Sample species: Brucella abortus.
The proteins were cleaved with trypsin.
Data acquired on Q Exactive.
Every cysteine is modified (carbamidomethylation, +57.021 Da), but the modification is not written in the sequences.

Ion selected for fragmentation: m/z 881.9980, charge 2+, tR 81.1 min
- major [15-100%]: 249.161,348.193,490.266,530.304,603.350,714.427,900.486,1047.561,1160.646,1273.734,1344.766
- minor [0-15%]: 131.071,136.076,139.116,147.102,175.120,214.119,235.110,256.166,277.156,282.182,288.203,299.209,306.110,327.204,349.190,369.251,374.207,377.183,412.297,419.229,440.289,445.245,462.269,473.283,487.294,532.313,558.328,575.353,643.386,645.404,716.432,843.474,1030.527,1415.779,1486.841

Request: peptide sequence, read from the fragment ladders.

With m/z 881.9980 and charge 2+, the precursor has a neutral mass of 1761.981 Da.

y series, C-terminal end first, starting from the mass of water plus a proton (19.018):
y1 175.120: +156.102 = R
y2 288.203: +113.083 = L/I
y4 473.283: +185.080 = a mass that would fit A + N, or G + Q
y5 530.304: +57.021 = G
y6 643.386: +113.082 = L/I
y7 714.427: +71.041 = A
y8 843.474: +129.047 = E
y9 900.486: +57.012 = G
y10 1047.561: +147.075 = F
y11 1160.646: +113.085 = L/I
y12 1273.734: +113.088 = L/I
y13 1344.766: +71.032 = A
y15 1486.841: +142.075 = possibly A + A
Step from the last y ion to MH+: 276.15 = a mass that would fit L/I + Y

Take a proton (1.007) as the start and read the b series from the N-terminus:
b2 277.156: +276.149 = a mass that would fit L/I + Y
b3 348.193: +71.037 = A
b4 419.229: +71.036 = A
b5 490.266: +71.037 = A
b6 603.350: +113.084 = L/I
b7 716.432: +113.082 = L/I

That gives <gap 276.149>AAALLFGEALG<gap 185.080>LR; these steps do not settle the rest. I and L are not distinguished.

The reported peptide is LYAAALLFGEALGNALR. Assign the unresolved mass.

LY accounts for the 276.149 gap (calc. 276.147).
NA accounts for the 185.080 gap (calc. 185.080).
Its calculated mass is 1761.978 Da, and the precursor gives 1761.981.

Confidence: 0.99
Interpreted peaks: immonium Y 136.076, y1 175.120, int. AAA 214.119, int. YA 235.110, a2 249.161, int. AAL 256.166, b2 277.156, y2 288.203, int. AAAL 327.204, b3 348.193, int. AALL 369.251, int. YAAA 377.183, b4 419.229, a5 462.269, y4 473.283, b5 490.266, y5 530.304, a6 575.353, b6 603.350, y6 643.386, y7 714.427, b7 716.432, y8 843.474, y9 900.486, y10-NH3 1030.527, y10 1047.561, y11 1160.646, y12 1273.734, y13 1344.766, y15 1486.841